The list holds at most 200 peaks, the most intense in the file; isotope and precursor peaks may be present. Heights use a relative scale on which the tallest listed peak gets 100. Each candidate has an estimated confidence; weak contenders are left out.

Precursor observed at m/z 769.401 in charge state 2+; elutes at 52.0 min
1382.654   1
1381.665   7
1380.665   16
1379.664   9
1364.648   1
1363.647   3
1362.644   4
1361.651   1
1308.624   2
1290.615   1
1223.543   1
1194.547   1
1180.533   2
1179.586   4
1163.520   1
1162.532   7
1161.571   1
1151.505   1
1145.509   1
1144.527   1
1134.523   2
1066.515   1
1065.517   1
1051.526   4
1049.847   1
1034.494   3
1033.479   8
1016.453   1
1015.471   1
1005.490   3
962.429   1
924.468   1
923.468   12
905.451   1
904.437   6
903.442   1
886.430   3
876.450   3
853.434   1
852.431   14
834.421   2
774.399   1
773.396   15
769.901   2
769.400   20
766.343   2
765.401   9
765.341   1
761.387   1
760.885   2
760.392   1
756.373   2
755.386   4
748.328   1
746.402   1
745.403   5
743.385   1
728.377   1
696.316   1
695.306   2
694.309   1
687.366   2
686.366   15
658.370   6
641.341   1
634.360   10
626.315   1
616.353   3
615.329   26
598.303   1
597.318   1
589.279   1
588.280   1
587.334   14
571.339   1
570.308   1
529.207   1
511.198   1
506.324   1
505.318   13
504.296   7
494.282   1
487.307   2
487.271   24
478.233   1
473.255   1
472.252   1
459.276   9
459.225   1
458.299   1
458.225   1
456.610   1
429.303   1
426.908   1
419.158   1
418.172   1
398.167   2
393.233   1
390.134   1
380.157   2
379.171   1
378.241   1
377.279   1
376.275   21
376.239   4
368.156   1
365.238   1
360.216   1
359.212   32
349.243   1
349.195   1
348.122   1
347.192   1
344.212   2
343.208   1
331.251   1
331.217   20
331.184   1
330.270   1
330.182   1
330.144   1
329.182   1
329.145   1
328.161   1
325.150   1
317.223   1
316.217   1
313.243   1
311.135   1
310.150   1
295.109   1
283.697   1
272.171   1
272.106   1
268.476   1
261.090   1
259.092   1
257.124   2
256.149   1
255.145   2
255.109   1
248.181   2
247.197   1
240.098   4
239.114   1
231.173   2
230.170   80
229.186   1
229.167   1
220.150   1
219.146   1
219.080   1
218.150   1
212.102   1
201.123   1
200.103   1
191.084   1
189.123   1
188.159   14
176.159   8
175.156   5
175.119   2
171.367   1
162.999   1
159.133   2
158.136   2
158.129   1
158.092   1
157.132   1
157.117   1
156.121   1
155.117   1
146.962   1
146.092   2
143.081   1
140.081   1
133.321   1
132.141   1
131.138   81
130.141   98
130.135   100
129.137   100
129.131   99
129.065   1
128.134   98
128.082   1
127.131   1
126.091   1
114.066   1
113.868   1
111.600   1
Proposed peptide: [TMT6plex]-EQQASMEEK[TMT6plex] (confident)
Formula: C58[13C]8H110N14[15N]2O23S | Monoisotopic mass: 1536.7860 Da | Matched intensity: 84% | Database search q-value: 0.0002 | Source protein: Nucleoprotein TPR (TPR, P12270) | Neutral mass: 1536.787 Da
Annotated peaks:
- y1, 376.275
- y2, 505.318
- y3, 634.360
- y4, 765.401
- y5, 852.431
- y6, 923.468
- y7, 1051.526
- y8, 1179.586
- b1, 359.212
- b2, 487.271
- b3, 615.329
- b4, 686.366
- b5, 773.396
- b6, 904.437
- b7, 1033.479
- b8, 1162.532
- y2-H2O, 487.307
- y3-H2O, 616.353
- y5-H2O, 834.421
- y8-H2O, 1161.571
- b3-H2O, 597.318
- b3-NH3, 598.303
- b5-H2O, 755.386
- b5-NH3, 756.373
- b6-H2O, 886.430
- b7-H2O, 1015.471
- b7-NH3, 1016.453
- a1, 331.217
- a2, 459.276
- a3, 587.334
- a4, 658.370
- a5, 745.403
- a7, 1005.490
- a8, 1134.523
- parent-H2O++, 760.392
- parent-NH3++, 760.885
- parent++, 769.400
- int SM-CO, 191.084
- int QA, 200.103
- int SM, 219.080
- int QQ, 257.124
- int EE, 259.092
- int ME, 261.090
- int QQA, 328.161
- int SME, 348.122
- int MEE, 390.134
- int QASM, 418.172
- int ASME, 419.158
- whole tag, 230.170
- reporter, 127.131
- reporter, 128.134
- reporter, 129.131
- reporter, 129.137
- reporter, 130.135
- reporter, 130.141
- reporter, 131.138
- reporter M+1, 132.141
- whole tag M+1, 231.173
- b1 M+1, 360.216
- y1 M+1, 377.279
- y2 M+1, 506.324
- b4 M+1, 687.366
- a5 M+1, 746.402
- parent-NH3++ M+1, 761.387
- parent++ M+1, 769.901
- b5 M+1, 774.399
- y5 M+1, 853.434
- y6 M+1, 924.468

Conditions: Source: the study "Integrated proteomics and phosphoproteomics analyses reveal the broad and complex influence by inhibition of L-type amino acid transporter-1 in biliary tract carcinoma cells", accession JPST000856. This sample is of Homo sapiens origin. Digest: trypsin. Instrument of acquisition: Q Exactive.